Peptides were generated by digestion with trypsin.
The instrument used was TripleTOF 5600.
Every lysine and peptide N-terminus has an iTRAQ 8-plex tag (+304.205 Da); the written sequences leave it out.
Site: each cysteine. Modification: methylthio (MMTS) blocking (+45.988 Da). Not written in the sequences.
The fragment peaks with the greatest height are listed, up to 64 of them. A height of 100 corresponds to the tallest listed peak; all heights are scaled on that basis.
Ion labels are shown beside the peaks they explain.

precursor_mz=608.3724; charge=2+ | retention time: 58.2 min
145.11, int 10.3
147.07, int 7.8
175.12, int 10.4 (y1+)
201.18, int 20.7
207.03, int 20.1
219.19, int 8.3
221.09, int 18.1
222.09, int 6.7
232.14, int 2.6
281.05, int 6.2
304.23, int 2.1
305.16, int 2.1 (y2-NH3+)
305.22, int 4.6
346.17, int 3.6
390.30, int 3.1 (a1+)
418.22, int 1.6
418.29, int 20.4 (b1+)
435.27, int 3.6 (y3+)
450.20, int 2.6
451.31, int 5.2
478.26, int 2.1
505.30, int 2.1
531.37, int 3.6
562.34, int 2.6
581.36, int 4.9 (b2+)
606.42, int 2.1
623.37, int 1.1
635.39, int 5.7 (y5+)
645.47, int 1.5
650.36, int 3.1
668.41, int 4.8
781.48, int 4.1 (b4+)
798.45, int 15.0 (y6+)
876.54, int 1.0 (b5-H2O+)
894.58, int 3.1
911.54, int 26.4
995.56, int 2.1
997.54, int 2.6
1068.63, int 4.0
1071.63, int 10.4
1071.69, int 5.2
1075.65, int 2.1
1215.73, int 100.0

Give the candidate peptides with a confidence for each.
LYSLLFR (90%)

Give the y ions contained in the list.
y1, y3, y5 and y6.

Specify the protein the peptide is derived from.
Cytochrome b-c1 complex subunit 9 (UQCR10, Q9UDW1), residues 10 to 16.